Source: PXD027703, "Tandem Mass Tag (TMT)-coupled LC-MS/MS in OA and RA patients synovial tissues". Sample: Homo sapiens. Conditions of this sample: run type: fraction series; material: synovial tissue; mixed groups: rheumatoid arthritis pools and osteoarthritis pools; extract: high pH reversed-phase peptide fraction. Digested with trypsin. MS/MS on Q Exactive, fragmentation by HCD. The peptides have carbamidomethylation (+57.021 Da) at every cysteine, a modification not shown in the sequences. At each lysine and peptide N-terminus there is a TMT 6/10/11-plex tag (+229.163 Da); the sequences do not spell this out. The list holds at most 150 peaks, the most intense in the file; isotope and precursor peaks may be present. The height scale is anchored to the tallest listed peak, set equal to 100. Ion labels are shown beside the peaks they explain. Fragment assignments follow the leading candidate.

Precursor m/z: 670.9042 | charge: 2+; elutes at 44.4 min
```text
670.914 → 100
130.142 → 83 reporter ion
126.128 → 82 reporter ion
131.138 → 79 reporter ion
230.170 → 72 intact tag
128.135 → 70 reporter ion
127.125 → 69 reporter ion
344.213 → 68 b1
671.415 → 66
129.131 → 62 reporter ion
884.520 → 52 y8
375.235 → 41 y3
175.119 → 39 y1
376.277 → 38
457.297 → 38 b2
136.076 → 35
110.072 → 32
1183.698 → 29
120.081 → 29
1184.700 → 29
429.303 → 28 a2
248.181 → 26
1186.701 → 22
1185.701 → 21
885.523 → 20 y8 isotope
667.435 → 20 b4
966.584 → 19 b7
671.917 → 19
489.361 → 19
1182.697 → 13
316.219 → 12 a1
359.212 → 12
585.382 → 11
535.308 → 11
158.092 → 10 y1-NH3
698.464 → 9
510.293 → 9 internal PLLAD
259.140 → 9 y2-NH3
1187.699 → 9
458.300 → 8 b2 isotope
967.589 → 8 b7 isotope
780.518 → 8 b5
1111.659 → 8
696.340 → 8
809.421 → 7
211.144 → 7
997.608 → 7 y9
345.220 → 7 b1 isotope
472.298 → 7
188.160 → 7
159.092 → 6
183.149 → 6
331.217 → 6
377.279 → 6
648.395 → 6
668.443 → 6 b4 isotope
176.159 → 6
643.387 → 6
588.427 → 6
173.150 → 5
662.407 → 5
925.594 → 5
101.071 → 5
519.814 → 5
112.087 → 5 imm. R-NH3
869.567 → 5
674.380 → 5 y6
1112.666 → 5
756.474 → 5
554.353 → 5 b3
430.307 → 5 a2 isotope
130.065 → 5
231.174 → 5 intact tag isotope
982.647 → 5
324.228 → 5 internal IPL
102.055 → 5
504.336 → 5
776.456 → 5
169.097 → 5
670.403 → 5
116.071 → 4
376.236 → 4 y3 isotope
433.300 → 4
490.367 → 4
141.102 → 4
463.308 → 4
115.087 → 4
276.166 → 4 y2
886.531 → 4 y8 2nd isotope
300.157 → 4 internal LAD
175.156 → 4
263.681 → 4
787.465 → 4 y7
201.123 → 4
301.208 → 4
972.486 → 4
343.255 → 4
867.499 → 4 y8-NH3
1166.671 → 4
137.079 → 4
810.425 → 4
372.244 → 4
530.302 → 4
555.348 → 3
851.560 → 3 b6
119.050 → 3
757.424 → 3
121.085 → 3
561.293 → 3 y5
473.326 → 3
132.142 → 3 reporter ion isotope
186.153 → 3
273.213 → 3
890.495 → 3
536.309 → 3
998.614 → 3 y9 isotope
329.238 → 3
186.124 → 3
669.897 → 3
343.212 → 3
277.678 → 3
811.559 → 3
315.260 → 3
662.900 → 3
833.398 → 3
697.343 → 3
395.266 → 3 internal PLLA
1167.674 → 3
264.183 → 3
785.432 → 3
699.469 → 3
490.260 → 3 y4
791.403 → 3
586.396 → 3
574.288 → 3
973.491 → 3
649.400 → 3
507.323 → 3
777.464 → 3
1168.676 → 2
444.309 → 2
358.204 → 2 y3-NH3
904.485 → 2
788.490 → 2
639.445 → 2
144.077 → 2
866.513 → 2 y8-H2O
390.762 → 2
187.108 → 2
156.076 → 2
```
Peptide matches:
- NIPLLADVTR 90%
Modifications: only the fixed ones
Monoisotopic mass: 1339.8026 Da
Error: -6.6 ppm
Intensity explained: 54%
Bonds covered: 9 of 9
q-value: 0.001
Protein: Peroxiredoxin-2 (PRDX2, P32119)
Species: Homo sapiens
Precursor neutral mass: 1339.794 Da
Specificity: one end was not made by the enzyme
Order not fixed by the main ion series: none